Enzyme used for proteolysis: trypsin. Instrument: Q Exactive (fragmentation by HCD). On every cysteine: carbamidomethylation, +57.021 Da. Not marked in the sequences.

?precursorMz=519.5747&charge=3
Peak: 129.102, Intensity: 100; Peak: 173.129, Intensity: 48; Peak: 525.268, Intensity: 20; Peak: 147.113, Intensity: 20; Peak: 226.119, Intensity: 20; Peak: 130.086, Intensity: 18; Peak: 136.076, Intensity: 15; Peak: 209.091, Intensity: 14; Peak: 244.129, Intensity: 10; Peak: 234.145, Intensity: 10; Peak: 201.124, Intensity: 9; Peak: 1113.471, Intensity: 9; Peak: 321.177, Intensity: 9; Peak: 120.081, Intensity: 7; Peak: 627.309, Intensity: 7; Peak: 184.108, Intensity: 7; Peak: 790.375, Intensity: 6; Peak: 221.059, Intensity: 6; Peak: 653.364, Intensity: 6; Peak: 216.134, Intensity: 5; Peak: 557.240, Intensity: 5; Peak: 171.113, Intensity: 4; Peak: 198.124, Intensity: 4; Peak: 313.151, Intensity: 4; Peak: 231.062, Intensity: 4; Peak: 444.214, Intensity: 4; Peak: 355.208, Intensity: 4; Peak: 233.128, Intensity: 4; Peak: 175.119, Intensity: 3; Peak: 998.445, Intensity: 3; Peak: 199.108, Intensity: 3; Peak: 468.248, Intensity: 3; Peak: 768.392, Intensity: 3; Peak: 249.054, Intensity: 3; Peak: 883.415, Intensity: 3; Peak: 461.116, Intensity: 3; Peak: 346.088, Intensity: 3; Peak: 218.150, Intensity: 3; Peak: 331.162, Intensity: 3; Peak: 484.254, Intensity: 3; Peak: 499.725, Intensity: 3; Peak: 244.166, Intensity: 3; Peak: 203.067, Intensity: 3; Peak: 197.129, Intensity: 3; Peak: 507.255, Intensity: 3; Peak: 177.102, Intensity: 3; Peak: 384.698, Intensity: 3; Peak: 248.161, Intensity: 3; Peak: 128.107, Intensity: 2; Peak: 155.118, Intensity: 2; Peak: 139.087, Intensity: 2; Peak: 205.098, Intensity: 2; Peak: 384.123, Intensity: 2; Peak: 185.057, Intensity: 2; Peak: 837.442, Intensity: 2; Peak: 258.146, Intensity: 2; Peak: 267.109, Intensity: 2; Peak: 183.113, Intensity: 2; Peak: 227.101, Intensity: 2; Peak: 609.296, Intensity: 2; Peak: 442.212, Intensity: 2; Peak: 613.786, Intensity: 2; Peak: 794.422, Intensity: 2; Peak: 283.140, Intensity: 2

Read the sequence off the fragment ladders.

For precursor m/z 519.5747 and charge 3+: neutral mass 1555.702 Da.

y series from the C-terminal end, starting value H2O + H+ (19.018):
y1 147.113: +128.095 = K
y2 234.145: +87.032 = S
y3 321.177: +87.032 = S
y4 468.248: +147.071 = F
y5 525.268: +57.020 = G
y6 653.364: +128.096 = K
y7 768.392: +115.028 = D
y8 883.415: +115.023 = a gap consistent with D
y9 998.445: +115.030 = D
y10 1113.471: +115.026 = D
From the final y ion to the full peptide (MH+): 443.24 = a stretch that the mass alone does not identify

b ladder, read from the N-terminal end, beginning with a proton (1.007):
b2 244.129: +243.122 = a gap consistent with D + K, or R + S
b3 331.162: +87.033 = S

From b 331.162, y 1113.471 and the neutral mass: 113.08 = L/I

Together the steps give [243.122]SLDD[115.023]DKGFSSK, with each open stretch written as its mass. L stands for leucine or isoleucine, which have the same mass.

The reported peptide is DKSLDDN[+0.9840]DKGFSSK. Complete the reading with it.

DK accounts for the 243.122 gap (calc. 243.122).
N[+0.9840] accounts for the 115.023 gap (calc. 115.027).
Calculated mass 1555.700 Da; observed 1555.702 Da.

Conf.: 0.99
Assignments:
* 120.081 = immonium F
* 129.102 = y1-H2O
* 130.086 = y1-NH3
* 147.113 = y1
* 216.134 = a2
* 226.119 = b2-H2O
* 227.101 = b2-NH3
* 234.145 = y2
* 244.129 = b2
* 313.151 = b3-H2O
* 321.177 = y3
* 331.162 = b3
* 346.088 = internal DDN[+0.9840]
* 384.698 = y7^2
* 442.212 = y8^2
* 461.116 = internal DDN[+0.9840]D
* 468.248 = y4
* 499.725 = y9^2
* 507.255 = y5-H2O
* 525.268 = y5
* 557.240 = y10^2
* 613.786 = y11^2
* 653.364 = y6
* 768.392 = y7
* 883.415 = y8
* 998.445 = y9
* 1113.471 = y10